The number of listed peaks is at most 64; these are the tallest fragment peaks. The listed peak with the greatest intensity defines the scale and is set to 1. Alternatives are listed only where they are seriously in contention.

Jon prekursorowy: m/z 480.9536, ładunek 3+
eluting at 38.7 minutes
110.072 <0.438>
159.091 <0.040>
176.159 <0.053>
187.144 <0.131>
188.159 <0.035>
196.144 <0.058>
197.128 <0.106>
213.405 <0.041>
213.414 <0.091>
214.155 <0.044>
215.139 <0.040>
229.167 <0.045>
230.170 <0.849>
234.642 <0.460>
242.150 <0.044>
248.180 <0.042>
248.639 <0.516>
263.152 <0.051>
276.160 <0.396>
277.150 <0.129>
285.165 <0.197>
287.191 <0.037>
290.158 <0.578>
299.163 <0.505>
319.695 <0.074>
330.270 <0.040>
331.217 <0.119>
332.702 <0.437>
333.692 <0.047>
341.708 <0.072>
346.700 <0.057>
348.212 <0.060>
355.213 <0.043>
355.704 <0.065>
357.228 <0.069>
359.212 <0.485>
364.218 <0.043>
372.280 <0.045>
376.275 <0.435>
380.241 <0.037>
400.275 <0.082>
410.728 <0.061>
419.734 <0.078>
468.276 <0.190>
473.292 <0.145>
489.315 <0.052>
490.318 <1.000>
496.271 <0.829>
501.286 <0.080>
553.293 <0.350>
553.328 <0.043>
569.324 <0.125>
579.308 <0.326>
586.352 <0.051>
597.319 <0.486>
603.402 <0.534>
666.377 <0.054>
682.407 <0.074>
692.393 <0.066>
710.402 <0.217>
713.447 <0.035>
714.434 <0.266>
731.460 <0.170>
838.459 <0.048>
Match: (+229.16)-EHTLQINK(+229.16) 99%
Modifications: a TMT 6/10/11-plex tag on the N-terminus and a TMT 6/10/11-plex tag on K8
Calculated monoisotopic mass: 1439.8502 Da
Precursor error: -7.8 ppm
Share of listed intensity explained: 72%
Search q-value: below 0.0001
Observed mass: 1439.839 Da
Annotated peaks: {"110.072": "imm. H", "187.144": "int(TL-CO)", "197.128": "int(TL-H2O)", "214.155": "int(LQ-CO)", "215.139": "int(TL)", "230.170": "tag ion", "242.150": "int(LQ)", "248.639": "b2²⁺", "290.158": "b3-H2O²⁺", "299.163": "b3²⁺", "331.217": "a1", "346.700": "b4-H2O²⁺", "355.704": "b4²⁺", "359.212": "b1", "376.275": "y1", "410.728": "b5-H2O²⁺", "419.734": "b5²⁺", "468.276": "a2", "490.318": "y2", "496.271": "b2", "569.324": "a3", "579.308": "b3-H2O", "597.319": "b3", "603.402": "y3", "682.407": "a4", "692.393": "b4-H2O", "710.402": "b4", "713.447": "y4-H2O", "714.434": "y4-NH3", "731.460": "y4", "838.459": "b5"}

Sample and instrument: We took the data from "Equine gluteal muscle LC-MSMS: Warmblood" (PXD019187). The sample was taken from Equus caballus. Conditions of this sample: strain: Warmblood; material: gluteus medius muscle; mixed groups: myofibrillar myopathy and control horses in one TMT10 set; extract: RIPA buffer protein extract, tryptic peptides. Digestion enzyme: trypsin. Spectrometer: Q Exactive HF.